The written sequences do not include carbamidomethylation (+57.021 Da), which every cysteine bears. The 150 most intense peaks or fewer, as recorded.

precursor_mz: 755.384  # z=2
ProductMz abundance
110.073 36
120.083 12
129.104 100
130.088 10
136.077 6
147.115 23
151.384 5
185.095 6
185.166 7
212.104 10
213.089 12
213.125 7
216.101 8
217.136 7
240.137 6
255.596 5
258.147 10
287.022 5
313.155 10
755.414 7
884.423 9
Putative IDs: not identified
Observed mass: 1508.753 Da

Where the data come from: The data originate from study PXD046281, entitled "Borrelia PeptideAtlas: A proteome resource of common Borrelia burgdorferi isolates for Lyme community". Organism: Borreliella burgdorferi. Experimental condition: strain: B31; time: stationary phase; method: Q Exactive.